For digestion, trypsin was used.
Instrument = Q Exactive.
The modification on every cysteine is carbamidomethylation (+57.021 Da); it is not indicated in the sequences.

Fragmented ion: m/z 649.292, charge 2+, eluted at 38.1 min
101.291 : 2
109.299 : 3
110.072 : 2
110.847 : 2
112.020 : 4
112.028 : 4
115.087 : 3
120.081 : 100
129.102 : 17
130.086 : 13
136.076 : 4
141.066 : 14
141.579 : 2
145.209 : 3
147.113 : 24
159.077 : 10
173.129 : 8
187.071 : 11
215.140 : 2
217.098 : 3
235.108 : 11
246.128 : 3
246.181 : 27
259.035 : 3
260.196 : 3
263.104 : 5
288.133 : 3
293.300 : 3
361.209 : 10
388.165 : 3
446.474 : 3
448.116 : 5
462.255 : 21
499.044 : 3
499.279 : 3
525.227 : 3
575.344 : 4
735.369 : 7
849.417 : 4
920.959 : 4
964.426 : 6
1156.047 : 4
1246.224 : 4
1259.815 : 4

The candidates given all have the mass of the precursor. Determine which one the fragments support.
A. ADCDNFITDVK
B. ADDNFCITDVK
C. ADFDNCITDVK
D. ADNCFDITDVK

The peptide is ADFDNCITDVK (C). In terms of matched b and y ions, the counts are 6 for A, 7 for B, 9 for C and 6 for D.

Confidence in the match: 99%
Fragment ions: 120.081 [immonium F], 129.102 [y1-H2O], 130.086 [y1-NH3], 147.113 [y1], 159.077 [a2], 187.071 [b2], 215.140 [int(IT)], 235.108 [int(DF-CO)], 246.181 [y2], 263.104 [int(DF)], 361.209 [y3], 388.165 [int(NCI)], 462.255 [y4], 575.344 [y5], 735.369 [y6], 849.417 [y7], 964.426 [y8]